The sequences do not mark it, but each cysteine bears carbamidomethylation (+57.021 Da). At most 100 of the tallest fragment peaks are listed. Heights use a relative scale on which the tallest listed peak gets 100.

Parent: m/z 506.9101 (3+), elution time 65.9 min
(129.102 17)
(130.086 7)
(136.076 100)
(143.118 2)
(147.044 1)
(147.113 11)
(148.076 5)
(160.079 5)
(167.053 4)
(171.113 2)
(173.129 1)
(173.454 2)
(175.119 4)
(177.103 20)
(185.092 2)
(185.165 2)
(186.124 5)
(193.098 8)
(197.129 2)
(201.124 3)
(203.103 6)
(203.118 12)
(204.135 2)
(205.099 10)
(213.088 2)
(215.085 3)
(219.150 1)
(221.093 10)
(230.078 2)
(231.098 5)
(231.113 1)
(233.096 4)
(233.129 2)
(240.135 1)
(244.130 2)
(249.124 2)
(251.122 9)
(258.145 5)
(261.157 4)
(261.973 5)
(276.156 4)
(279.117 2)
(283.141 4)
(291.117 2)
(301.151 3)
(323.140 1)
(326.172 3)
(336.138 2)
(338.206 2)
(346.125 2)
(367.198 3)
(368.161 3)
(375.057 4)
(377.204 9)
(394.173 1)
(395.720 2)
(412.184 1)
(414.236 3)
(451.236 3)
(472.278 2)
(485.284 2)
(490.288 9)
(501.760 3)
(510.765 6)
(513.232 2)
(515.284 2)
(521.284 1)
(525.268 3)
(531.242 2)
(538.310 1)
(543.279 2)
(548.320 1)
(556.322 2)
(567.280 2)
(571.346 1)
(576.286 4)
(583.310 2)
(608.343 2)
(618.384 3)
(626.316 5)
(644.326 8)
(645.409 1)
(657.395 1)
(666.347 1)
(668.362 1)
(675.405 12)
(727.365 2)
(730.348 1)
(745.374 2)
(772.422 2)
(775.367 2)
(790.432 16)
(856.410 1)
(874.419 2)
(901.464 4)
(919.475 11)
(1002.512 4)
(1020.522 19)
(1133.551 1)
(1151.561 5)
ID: YGFMTEDGKLTEK
Match confidence: 99%
Alternatives: none close
Calculated mass: 1517.7072 Da | Precursor mass error: +0.8 ppm | Intensity explained: 72% | Cleavages seen: 11 of 12 | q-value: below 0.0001
Marked peaks:
ion	m/z
y1-18	129.10
y1-17	130.09
imm(Y)	136.08
y1	147.11
internal GF-28	177.10
internal GK	186.12
a2	193.10
internal TE-28	203.10
internal GF	205.10
internal TE-18	213.09
internal MT-18	215.09
b2	221.09
internal TE	231.10
internal MT	233.10
internal FM-28	251.12
y2-18	258.15
y2	276.16
internal FM	279.12
internal DGK	301.15
internal GFM	336.14
y6^2+	338.21
internal TED	346.13
b3	368.16
y3	377.20
y7^2+	395.72
internal DGKL	414.24
y8-18^2+	451.24
y4-18	472.28
y4	490.29
y9-18^2+	501.76
y9^2+	510.77
y10-18^2+	567.28
y10^2+	576.29
y5	618.38
y6-18	657.40
y6	675.41
y7-18	772.42
y7	790.43
y8-18	901.46
y8	919.48
y9-18	1002.51
y9	1020.52
y10-18	1133.55
y10	1151.56

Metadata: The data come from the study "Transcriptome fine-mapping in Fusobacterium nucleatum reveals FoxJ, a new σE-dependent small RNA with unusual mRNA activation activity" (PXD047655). Sample origin: Fusobacterium nucleatum subsp. nucleatum ATCC 23726. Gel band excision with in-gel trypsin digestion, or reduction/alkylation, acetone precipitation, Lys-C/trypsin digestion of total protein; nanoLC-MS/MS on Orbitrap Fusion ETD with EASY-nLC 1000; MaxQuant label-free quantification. Sample conditions: strain: ATCC 23726; material: cells; genome: NZ_CP028109.1. Protease for the digest: trypsin. Instrument: Orbitrap Fusion, HCD.